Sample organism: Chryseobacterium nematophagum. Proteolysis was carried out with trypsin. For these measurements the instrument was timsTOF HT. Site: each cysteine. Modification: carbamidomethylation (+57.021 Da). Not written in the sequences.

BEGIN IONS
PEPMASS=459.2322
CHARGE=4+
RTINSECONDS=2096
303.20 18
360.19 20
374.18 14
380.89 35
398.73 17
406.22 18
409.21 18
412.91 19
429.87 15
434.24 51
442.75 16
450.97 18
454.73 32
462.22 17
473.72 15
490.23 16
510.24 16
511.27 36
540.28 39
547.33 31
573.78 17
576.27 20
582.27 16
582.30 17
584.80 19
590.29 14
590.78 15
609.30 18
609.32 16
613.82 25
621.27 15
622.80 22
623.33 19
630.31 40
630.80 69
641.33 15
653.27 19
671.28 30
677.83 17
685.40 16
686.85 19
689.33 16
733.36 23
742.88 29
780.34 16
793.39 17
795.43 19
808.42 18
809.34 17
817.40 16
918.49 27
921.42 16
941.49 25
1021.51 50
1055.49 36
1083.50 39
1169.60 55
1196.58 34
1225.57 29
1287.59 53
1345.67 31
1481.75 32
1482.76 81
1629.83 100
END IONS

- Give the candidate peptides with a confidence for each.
  GFFKEFHEQHLMVGK (confidence 99%)

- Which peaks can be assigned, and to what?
  303.20 (y3) | 360.19 (y9^3) | 409.21 (y10^3) | 429.87 (b10^3) | 434.24 (y4) | 454.73 (p-18^4) | 547.33 (y5) | 609.30 (b5) | 677.83 (y11^2) | 733.36 (y12-17^2) | 795.43 (y7-17) | 941.49 (y8) | 1287.59 (b10) | 1482.76 (y12) | 1629.83 (y13)

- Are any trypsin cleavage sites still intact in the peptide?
  The peptide has 1, after K4.

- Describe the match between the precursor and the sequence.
  theoretical_mz=459.2331; error=-1.9 ppm.